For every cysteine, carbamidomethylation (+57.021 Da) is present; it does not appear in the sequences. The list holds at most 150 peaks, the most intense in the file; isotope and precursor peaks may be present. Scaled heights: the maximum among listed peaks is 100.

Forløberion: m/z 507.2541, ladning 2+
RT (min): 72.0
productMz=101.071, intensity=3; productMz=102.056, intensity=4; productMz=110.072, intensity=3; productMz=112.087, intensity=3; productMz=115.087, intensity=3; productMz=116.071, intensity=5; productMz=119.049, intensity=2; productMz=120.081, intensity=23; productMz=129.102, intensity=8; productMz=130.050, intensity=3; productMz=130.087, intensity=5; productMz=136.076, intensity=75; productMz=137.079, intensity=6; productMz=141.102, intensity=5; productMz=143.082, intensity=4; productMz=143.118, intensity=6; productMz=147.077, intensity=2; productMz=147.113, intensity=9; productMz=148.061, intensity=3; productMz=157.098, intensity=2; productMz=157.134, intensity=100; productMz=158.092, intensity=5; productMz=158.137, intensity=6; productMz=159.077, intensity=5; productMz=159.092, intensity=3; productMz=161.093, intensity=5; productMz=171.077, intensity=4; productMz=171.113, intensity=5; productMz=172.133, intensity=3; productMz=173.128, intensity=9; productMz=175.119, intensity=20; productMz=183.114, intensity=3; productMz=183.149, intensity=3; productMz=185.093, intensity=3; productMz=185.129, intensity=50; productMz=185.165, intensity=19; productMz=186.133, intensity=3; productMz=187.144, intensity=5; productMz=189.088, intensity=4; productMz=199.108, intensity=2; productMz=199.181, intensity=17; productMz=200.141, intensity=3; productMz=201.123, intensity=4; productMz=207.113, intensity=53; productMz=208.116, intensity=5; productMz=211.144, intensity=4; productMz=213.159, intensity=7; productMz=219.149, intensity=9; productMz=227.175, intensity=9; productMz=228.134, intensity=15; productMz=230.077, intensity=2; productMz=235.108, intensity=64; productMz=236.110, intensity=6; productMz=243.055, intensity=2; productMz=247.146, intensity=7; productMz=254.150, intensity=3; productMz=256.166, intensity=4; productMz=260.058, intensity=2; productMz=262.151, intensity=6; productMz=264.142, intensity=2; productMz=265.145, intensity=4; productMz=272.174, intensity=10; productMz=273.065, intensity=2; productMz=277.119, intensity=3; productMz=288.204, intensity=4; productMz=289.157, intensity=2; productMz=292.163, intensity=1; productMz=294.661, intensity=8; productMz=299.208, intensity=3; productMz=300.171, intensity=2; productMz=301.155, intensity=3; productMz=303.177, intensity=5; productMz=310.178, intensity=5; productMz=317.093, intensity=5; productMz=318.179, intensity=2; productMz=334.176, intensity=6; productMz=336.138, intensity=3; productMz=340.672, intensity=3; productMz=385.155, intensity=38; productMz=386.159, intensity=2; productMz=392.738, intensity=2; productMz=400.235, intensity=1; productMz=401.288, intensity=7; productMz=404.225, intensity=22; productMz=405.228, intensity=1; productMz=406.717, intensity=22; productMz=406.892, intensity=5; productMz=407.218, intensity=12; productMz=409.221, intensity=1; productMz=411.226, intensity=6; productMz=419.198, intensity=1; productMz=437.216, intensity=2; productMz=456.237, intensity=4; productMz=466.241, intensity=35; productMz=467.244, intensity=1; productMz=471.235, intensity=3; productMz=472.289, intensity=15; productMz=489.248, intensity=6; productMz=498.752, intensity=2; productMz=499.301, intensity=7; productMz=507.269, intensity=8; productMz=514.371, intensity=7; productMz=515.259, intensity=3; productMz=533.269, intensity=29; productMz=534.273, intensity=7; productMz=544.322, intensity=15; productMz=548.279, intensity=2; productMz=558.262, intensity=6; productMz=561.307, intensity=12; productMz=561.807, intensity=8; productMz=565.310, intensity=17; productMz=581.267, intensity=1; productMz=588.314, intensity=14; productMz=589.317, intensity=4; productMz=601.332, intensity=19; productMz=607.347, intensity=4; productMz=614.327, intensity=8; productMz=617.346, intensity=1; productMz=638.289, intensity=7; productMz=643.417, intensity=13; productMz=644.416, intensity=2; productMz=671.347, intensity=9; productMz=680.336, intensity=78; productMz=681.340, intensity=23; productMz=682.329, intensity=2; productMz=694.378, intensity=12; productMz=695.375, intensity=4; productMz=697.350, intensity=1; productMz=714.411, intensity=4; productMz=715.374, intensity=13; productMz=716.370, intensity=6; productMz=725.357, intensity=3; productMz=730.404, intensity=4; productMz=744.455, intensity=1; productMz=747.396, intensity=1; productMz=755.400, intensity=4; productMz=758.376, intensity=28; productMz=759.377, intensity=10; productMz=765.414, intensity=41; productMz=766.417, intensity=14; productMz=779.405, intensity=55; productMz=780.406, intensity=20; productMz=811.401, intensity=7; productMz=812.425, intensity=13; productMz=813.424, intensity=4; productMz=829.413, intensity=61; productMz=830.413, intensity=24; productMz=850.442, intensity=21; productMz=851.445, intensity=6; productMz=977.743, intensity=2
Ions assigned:
102.056 Imm-E
112.087 Imm-R-NH3
120.081 Imm-F
136.076 Imm-Y
137.079 Imm-Y M+1
158.092 y_1-NH3+
175.119 y_1+
207.113 a_2+
208.116 a_2+ M+1
235.108 b_2+
236.110 b_2+ M+1
303.177 y_3+
318.179 AVF internal
334.176 b_3+
340.672 y_6++
404.225 y_4+
405.228 y_4+ M+1
515.259 y_5-H2O+
533.269 y_5+
534.273 y_5+ M+1
680.336 y_6+
681.340 y_6+ M+1
779.405 y_7+
780.406 y_7+ M+1
850.442 y_8+
851.445 y_8+ M+1
Best hit: YAVFETGAR
Conf.: 99%
Modifications: none; Calculated monoisotopic mass: 1012.4978 Da; Intensity explained: 34%; Cleavages seen: 7 of 8; Protein: Isocitrate dehydrogenase [NAD] subunit beta, mitochondrial (IDH3B, O43837); Residues: 300-308; Species: Homo sapiens; Precursor neutral mass: 1012.494 Da; Order taken from the database: G7-A8

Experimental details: Sample species: Homo sapiens. The sample: method: Q Exactive, LC-MS/MS. Frag. method: HCD.